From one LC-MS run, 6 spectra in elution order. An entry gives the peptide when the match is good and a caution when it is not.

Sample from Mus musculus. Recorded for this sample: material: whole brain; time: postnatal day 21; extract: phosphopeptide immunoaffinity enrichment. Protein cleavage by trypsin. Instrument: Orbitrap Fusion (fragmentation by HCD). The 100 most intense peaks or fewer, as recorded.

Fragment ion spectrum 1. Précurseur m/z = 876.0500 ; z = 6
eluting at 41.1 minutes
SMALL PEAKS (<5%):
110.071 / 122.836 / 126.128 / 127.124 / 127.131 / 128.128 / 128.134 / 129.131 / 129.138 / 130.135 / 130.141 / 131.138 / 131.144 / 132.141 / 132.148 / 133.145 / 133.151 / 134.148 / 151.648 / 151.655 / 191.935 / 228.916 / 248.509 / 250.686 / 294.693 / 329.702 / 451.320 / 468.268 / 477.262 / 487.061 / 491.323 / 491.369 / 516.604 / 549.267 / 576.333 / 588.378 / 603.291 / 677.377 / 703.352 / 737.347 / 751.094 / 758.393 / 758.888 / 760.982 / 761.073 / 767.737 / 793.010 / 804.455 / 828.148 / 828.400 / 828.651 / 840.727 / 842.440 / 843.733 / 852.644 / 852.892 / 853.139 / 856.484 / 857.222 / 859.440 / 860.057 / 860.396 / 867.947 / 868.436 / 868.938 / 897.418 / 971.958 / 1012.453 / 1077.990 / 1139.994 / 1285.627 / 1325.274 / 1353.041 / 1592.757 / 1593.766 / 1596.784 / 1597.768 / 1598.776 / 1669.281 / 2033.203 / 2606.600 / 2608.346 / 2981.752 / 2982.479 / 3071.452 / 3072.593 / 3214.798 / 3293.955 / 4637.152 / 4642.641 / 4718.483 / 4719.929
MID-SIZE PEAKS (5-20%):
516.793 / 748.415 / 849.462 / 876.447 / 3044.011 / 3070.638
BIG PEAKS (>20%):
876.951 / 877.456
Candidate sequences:
  (+304.21)-RQS(+79.97)GLYDGQTHQTVTNC(+57.02)AQDRES(+79.97)PDGSYTEEQSQESEHK(+304.21), probability 30%
  (+304.21)-RQS(+79.97)GLYDGQT(+79.97)HQTVTNC(+57.02)AQDRESPDGSYTEEQSQESEHK(+304.21), probability 10%
  (+304.21)-RQS(+79.97)GLY(+79.97)DGQTHQTVTNC(+57.02)AQDRESPDGSYTEEQSQESEHK(+304.21), probability 10%
  another sequence or form, probability 50%
Positional isomers that this scan does not fully resolve.
Peak labels, taking the likeliest candidate: Imm-H 110.07 | reporter ion 126.13 | reporter ion 127.12 | reporter ion 127.13 | reporter ion 128.13 | reporter ion 128.13 | reporter ion 129.13 | reporter ion 129.14 | reporter ion 130.14 | reporter ion 130.14 | reporter ion 131.14 | reporter ion 131.14 | reporter ion 132.14 | reporter ion 132.15 | reporter ion 133.15 | reporter ion 133.15 | reporter ion 134.15 | y2++ 294.69 | b3-H3PO4++ 329.70 | y1+ 451.32 | y2+ 588.38 | y9++ 703.35 | b10-NH3++ 737.35 | y4+ 804.46 | y14++ 971.96 | y16++ 1077.99

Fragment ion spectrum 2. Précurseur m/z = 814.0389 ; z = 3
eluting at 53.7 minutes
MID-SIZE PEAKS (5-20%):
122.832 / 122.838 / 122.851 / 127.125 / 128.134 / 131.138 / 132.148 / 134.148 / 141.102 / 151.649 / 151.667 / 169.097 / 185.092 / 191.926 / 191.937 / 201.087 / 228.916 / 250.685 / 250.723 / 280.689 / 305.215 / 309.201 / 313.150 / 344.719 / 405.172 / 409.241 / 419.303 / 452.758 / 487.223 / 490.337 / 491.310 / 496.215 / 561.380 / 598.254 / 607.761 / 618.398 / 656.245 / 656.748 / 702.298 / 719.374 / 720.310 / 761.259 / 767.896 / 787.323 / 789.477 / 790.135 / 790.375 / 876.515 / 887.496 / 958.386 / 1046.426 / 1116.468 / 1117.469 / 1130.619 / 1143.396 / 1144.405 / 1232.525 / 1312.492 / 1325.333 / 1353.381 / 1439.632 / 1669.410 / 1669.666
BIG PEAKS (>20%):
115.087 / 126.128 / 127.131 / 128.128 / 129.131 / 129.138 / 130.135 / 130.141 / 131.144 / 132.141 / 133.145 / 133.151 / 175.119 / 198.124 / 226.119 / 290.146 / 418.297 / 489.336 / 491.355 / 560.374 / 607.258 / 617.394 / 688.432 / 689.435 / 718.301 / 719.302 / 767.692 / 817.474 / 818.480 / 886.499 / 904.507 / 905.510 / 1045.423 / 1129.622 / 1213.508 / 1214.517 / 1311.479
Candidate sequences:
  (+304.21)-LAAGAESPQPASGNS(+79.97)PSEDDR, probability 99%
Peak labels: reporter ion 126.13 | reporter ion 127.13 | reporter ion 127.13 | reporter ion 128.13 | reporter ion 128.13 | reporter ion 129.13 | reporter ion 129.14 | reporter ion 130.14 | reporter ion 130.14 | reporter ion 131.14 | reporter ion 131.14 | reporter ion 132.14 | reporter ion 132.15 | reporter ion 133.15 | reporter ion 133.15 | reporter ion 134.15 | internal PA-CO 141.10 | internal PA 169.10 | y1+ 175.12 | internal SP 185.09 | internal PQ-CO 198.12 | internal AE 201.09 | internal PQ 226.12 | y2+ 290.15 | cleaved tag 305.22 | internal SPQ 313.15 | y3+ 405.17 | b1+ 418.30 | b1+ isotope 419.30 | b2+ 489.34 | b2+ isotope 490.34 | b3+ 560.37 | b3+ isotope 561.38 | y12-H3PO4++ 607.26 | y12-H3PO4++ isotope 607.76 | b4+ 617.39 | b4+ isotope 618.40 | y12++ 656.25 | y12++ isotope 656.75 | b5+ 688.43 | b5+ isotope 689.44 | y6+ 718.30 | y6+ isotope 719.30 | y6+ 2nd isotope 720.31 | y7-H3PO4+ 787.32 | a6+ 789.48 | b6+ 817.47 | b6+ isotope 818.48 | a7+ 876.52 | b7-H2O+ 886.50 | b7-H2O+ isotope 887.50 | b7+ 904.51 | b7+ isotope 905.51 | y9-H3PO4+ 958.39 | y10-H3PO4+ 1045.42 | y10-H3PO4+ isotope 1046.43 | b9+ 1129.62 | b9+ isotope 1130.62 | y10+ 1143.40 | y10+ isotope 1144.41 | y12-H3PO4+ 1213.51 | y12-H3PO4+ isotope 1214.52 | y12+ 1311.48 | y12+ isotope 1312.49

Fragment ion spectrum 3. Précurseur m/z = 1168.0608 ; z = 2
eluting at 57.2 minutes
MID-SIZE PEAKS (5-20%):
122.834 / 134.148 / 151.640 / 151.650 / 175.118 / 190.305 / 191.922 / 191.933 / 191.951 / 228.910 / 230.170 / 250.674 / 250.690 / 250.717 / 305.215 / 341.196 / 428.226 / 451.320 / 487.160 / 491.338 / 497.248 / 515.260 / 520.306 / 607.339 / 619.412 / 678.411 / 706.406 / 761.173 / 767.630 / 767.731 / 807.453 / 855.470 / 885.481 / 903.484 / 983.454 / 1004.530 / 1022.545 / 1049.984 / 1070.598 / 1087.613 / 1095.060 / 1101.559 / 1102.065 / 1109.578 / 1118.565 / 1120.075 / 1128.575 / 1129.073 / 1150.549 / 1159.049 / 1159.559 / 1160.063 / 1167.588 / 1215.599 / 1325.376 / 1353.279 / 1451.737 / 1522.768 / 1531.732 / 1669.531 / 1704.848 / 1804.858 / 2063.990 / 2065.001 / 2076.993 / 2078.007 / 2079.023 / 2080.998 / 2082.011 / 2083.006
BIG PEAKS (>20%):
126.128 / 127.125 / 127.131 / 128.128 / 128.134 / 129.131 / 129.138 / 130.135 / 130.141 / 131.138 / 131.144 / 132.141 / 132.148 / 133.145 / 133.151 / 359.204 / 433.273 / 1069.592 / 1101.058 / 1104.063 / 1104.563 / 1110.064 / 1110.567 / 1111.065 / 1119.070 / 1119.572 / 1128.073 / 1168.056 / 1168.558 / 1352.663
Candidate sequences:
  (+304.21)-QSSVTSQSQDVASLSS(+79.97)PSR, probability 98%
Peak labels: reporter ion 126.13 | reporter ion 127.13 | reporter ion 127.13 | reporter ion 128.13 | reporter ion 128.13 | reporter ion 129.13 | reporter ion 129.14 | reporter ion 130.14 | reporter ion 130.14 | reporter ion 131.14 | reporter ion 131.14 | reporter ion 132.14 | reporter ion 132.15 | reporter ion 133.15 | reporter ion 133.15 | reporter ion 134.15 | y1+ 175.12 | cleaved tag 305.22 | y3-H2O+ 341.20 | y3+ 359.20 | y4-H3PO4+ 428.23 | b1+ 433.27 | y5-H3PO4+ 515.26 | b2+ 520.31 | b3+ 607.34 | a4+ 678.41 | b4+ 706.41 | b5+ 807.45 | y9-H3PO4+ 885.48 | y9+ 983.45 | b7-H2O+ 1004.53 | b7+ 1022.55 | b8+ 1109.58 | precursor-H3PO4++ 1119.07 | precursor-H3PO4++ isotope 1119.57 | precursor-H3PO4++ 2nd isotope 1120.08 | precursor-H2O++ 1159.05 | precursor-H2O++ isotope 1159.56 | precursor-H2O++ 2nd isotope 1160.06 | precursor++ 1168.06 | precursor++ isotope 1168.56 | y12-H3PO4+ 1215.60 | b10+ 1352.66 | b11+ 1451.74 | b12+ 1522.77 | y15-H3PO4+ 1531.73 | y18-H3PO4+ 1804.86

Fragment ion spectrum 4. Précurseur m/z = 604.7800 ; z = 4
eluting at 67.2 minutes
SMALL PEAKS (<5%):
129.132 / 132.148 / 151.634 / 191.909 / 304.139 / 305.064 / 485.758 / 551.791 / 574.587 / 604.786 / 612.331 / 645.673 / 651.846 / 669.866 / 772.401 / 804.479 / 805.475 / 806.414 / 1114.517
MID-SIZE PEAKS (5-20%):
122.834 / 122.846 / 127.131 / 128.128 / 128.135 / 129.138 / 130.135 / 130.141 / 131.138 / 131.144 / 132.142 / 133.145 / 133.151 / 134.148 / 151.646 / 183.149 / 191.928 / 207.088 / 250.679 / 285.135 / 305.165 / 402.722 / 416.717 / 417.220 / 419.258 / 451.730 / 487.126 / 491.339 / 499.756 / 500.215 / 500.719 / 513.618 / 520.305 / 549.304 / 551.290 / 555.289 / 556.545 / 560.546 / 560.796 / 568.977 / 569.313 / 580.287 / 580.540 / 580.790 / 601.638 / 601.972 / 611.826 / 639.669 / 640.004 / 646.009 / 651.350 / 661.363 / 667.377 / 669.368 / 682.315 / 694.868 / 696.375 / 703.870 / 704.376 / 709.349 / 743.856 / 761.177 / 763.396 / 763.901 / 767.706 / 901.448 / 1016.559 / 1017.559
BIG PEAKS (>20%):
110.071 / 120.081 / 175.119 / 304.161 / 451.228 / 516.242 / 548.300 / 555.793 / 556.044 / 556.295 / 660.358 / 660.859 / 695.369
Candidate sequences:
  (+304.21)-NEFHS(+79.97)PIGLTRPS(+79.97)PDER, probability 95%
  (+304.21)-NEFHS(+79.97)PIGLT(+79.97)RPSPDER, probability 5%
Positional isomers that this scan does not fully resolve.
Peak labels, taking the likeliest candidate: Imm-H 110.07 | Imm-F 120.08 | reporter ion 127.13 | reporter ion 128.13 | reporter ion 128.14 | reporter ion 129.13 | reporter ion 129.14 | reporter ion 130.14 | reporter ion 130.14 | reporter ion 131.14 | reporter ion 131.14 | reporter ion 132.14 | reporter ion 132.15 | reporter ion 133.15 | reporter ion 133.15 | reporter ion 134.15 | y1+ 175.12 | internal FH 285.14 | y2+ 304.16 | internal HS(+79.97) 305.06 | y2+ isotope 305.17 | b4++ 416.72 | b4++ isotope 417.22 | b1+ 419.26 | b5-H3PO4++ 451.23 | b5-H3PO4++ isotope 451.73 | b6-H3PO4++ 499.76 | b5++ 500.22 | b5++ isotope 500.72 | y4+ 516.24 | a2+ 520.31 | b2+ 548.30 | b2+ isotope 549.30 | y10-H3PO4++ 555.29 | y14+++ 574.59 | precursor-H3PO4++++ 580.29 | precursor-H3PO4++++ isotope 580.54 | precursor-H3PO4++++ 2nd isotope 580.79 | y11-H3PO4++ 611.83 | y11-H3PO4++ isotope 612.33 | y12-H3PO4++ 660.36 | y12-H3PO4++ isotope 660.86 | y12-H3PO4++ 2nd isotope 661.36 | a3+ 667.38 | y6-H3PO4+ 682.32 | b3+ 695.37 | b3+ isotope 696.38 | y12++ 709.35 | y13-H3PO4++ 743.86 | b5-H3PO4+ 901.45

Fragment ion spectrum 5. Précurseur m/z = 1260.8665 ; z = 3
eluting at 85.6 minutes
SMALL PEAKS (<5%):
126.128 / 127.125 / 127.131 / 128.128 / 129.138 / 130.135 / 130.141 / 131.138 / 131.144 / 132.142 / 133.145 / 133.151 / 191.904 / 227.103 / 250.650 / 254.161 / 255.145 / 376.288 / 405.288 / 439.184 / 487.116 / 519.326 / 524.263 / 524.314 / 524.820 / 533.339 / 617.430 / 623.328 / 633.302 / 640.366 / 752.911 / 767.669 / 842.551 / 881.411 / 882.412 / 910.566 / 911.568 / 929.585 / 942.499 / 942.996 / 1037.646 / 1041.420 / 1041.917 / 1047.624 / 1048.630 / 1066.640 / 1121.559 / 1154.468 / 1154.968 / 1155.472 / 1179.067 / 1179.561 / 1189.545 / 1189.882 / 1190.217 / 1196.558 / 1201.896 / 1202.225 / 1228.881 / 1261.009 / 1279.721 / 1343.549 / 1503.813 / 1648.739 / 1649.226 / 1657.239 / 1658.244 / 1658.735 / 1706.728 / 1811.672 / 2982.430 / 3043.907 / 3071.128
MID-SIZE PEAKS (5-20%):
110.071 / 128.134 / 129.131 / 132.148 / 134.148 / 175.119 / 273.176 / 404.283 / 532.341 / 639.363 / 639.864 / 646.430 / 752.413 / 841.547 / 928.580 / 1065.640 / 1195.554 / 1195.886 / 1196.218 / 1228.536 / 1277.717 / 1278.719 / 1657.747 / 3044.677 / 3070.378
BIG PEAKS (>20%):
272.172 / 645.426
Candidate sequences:
  (+304.21)-VQIPVSHPDPEPVS(+79.97)DNEDDS(+79.97)YDEEVHDPR, probability 99%
Peak labels: Imm-H 110.07 | reporter ion 126.13 | reporter ion 127.13 | reporter ion 127.13 | reporter ion 128.13 | reporter ion 128.13 | reporter ion 129.13 | reporter ion 129.14 | reporter ion 130.14 | reporter ion 130.14 | reporter ion 131.14 | reporter ion 131.14 | reporter ion 132.14 | reporter ion 132.15 | reporter ion 133.15 | reporter ion 133.15 | reporter ion 134.15 | y1+ 175.12 | internal PE 227.10 | y2-H2O+ 254.16 | y2-NH3+ 255.15 | y2+ 272.17 | y2+ isotope 273.18 | a1+ 376.29 | b1+ 404.28 | b1+ isotope 405.29 | internal PDPE 439.18 | y4+ 524.26 | b7-H2O++ 524.31 | b7-H2O++ isotope 524.82 | b2+ 532.34 | a3+ 617.43 | y5+ 623.33 | internal PVSHPD 633.30 | b9++ 639.36 | b9++ isotope 639.86 | b9++ 2nd isotope 640.37 | b3+ 645.43 | b3+ isotope 646.43 | b11++ 752.41 | b11++ isotope 752.91 | b5+ 841.55 | b5+ isotope 842.55 | y7+ 881.41 | y7+ isotope 882.41 | b6-H2O+ 910.57 | b6-H2O+ isotope 911.57 | b6+ 928.58 | b6+ isotope 929.59 | b15-H3PO4++ 942.50 | b15-H3PO4++ isotope 943.00 | a7+ 1037.65 | b7-H2O+ 1047.62 | b7-H2O+ isotope 1048.63 | b7+ 1065.64 | b7+ isotope 1066.64 | b18-H3PO4++ 1121.56 | b19-H3PO4++ 1179.07 | b19-H3PO4++ isotope 1179.56 | b9+ 1277.72 | b9+ isotope 1278.72 | b9+ 2nd isotope 1279.72 | y11-H3PO4+ 1343.55 | b11+ 1503.81

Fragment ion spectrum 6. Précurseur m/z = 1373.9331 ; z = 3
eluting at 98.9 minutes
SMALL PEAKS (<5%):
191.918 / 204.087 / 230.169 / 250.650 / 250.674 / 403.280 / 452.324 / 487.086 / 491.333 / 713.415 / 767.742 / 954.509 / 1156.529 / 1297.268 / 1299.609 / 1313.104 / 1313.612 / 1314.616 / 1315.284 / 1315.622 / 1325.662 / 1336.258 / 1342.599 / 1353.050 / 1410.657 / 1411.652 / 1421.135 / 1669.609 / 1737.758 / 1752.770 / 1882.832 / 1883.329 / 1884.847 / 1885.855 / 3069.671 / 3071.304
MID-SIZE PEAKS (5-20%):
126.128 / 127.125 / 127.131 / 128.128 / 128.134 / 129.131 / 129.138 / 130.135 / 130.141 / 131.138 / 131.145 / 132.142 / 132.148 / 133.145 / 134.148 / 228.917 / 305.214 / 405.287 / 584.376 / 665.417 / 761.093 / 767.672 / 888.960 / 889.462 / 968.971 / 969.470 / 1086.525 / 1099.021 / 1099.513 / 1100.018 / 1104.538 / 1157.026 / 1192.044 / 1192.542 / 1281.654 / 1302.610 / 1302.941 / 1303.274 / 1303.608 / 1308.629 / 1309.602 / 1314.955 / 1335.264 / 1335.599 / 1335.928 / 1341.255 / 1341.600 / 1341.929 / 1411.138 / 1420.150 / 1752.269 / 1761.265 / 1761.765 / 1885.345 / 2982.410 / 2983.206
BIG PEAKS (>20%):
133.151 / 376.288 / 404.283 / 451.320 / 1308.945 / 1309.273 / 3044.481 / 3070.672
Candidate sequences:
  (+304.21)-VPT(+79.97)EEEDGSS(+79.97)LEADMEC(+57.02)PNQRPTESSDVDK(+304.21), probability 55%
  (+304.21)-VPT(+79.97)EEEDGS(+79.97)SLEADMEC(+57.02)PNQRPTESSDVDK(+304.21), probability 40%
Positional isomers that this scan does not fully resolve.
Peak labels, taking the likeliest candidate: reporter ion 126.13 | reporter ion 127.13 | reporter ion 127.13 | reporter ion 128.13 | reporter ion 128.13 | reporter ion 129.13 | reporter ion 129.14 | reporter ion 130.14 | reporter ion 130.14 | reporter ion 131.14 | reporter ion 131.15 | reporter ion 132.14 | reporter ion 132.15 | reporter ion 133.15 | reporter ion 133.15 | reporter ion 134.15 | cleaved tag 305.21 | a1+ 376.29 | b1+ 404.28 | b1+ isotope 405.29 | y1+ 451.32 | y1+ isotope 452.32 | b3-H3PO4+ 584.38 | y3+ 665.42 | b4-H3PO4+ 713.42 | y13++ 888.96 | y13++ isotope 889.46 | y6+ 954.51 | y14++ 968.97 | y14++ isotope 969.47 | b7-H3PO4+ 1086.53 | y16++ 1099.02 | y16++ isotope 1099.51 | y16++ 2nd isotope 1100.02 | y17++ 1156.53 | y17++ isotope 1157.03 | y18++ 1192.04 | y18++ isotope 1192.54 | y9+ 1281.65 | y20++ 1313.10 | y20++ isotope 1313.61 | precursor-H3PO4+++ 1341.26 | precursor-H3PO4+++ isotope 1341.60 | precursor-H3PO4+++ 2nd isotope 1341.93